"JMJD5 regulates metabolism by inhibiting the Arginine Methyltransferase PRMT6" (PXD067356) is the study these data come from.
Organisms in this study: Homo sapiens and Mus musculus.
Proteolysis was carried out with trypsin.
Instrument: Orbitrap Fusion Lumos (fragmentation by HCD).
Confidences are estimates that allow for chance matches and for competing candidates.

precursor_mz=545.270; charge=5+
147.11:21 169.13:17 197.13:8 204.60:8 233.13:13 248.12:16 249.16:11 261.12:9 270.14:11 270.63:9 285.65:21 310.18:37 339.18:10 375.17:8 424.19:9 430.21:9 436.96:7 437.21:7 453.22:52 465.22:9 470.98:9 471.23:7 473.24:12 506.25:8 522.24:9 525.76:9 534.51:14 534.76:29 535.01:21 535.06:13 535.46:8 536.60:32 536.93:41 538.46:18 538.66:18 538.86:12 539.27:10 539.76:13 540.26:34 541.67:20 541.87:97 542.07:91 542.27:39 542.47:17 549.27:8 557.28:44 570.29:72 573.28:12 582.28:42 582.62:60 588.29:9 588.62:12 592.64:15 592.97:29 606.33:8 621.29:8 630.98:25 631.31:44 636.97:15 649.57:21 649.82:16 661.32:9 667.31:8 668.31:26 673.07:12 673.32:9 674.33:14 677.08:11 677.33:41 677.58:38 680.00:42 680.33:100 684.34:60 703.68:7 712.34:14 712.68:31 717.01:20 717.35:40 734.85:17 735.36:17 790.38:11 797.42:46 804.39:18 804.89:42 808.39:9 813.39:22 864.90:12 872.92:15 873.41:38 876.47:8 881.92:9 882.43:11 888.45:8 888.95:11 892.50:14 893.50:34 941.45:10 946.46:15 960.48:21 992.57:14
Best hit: QARNSQFDFLRFDHYLNPYYK - high
Mods: none; Molecular formula: C127H176N34O34; Intensity explained: 57%; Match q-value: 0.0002; Precursor neutral mass: 2721.314 Da; Order not shown by the fragments: Q1-S5, F9-D13
Identified fragments:
| m/z | ion |
|---|---|
| 680.33 | y15+++ isotope |
| 541.87 | prec-NH3^5 |
| 542.07 | prec-NH3^5 isotope |
| 570.29 | y4 |
| 684.34 | y5 |
| 453.22 | b4-NH3 |
| 797.42 | y6 |
| 631.31 | y14+++ isotope |
| 557.28 | b5 |
| 804.89 | b13-NH3++ |
| 680.00 | y15+++ |
| 542.27 | prec-NH3^5 2nd isotope |
| 873.41 | b14-NH3++ |
| 310.18 | y2 |
| 540.26 | b5-NH3 |
| 592.97 | y13+++ isotope |
| 668.31 | b6-NH3 |
| 630.98 | y14+++ |
| 813.39 | b13++ |
| 960.48 | y7 |
| 147.11 | y1 |
| 285.65 | y4++ |
| 541.67 | prec-H2O^5 |
| 804.39 | b13-H2O++ |
| 542.47 | prec-NH3^5 3rd isotope |
| 592.64 | y13+++ |
| 872.92 | b14-H2O++ |
| 233.13 | PY-CO internal |
| 588.62 | b14+++ isotope |
| 473.24 | y3 |
| 888.95 | y13++ isotope |
| 882.43 | b14++ isotope |
| 270.14 | b5-H2O++ |
| 539.27 | b5-H2O |
| 339.18 | b3-NH3 |
| 465.22 | b8-H2O++ |
| 261.12 | PY internal |
| 588.29 | b14+++ |
| 270.63 | b5-NH3++ |
| 424.19 | PYY internal |
| 881.92 | b14++ |
| 375.17 | NPY internal |
| 888.45 | y13++ |
| 549.27 | y8++ |